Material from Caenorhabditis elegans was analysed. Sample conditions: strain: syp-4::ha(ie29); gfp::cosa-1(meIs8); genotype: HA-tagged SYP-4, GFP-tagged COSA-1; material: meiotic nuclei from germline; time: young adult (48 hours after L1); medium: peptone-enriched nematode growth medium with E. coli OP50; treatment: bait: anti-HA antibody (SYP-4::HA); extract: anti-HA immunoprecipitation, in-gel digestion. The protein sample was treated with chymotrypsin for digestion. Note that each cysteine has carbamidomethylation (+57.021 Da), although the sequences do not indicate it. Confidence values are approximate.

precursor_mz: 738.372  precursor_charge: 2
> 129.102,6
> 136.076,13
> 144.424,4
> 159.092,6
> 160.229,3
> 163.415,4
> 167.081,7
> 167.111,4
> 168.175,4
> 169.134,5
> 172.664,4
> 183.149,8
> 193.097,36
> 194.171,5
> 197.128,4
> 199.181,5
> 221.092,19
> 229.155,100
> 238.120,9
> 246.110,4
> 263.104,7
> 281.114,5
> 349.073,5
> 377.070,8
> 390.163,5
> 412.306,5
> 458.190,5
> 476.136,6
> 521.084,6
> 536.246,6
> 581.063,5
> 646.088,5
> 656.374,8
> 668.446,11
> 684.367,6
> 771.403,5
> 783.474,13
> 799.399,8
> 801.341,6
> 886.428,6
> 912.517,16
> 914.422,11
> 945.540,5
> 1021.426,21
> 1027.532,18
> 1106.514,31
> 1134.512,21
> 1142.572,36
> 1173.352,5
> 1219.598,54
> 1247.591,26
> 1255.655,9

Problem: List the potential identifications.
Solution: GYLDDEDGRLIPL
Conf.: firm, 99%
Not ruled out: n/a

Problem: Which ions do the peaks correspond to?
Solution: imm(Y) = 136.076; a2 = 193.097; b2 = 221.092; y2 = 229.155; y6 = 668.446; y7 = 783.474; y8 = 912.517; b9 = 1021.426; a10 = 1106.514; b10 = 1134.512; y10 = 1142.572; a11 = 1219.598; b11 = 1247.591; y11 = 1255.655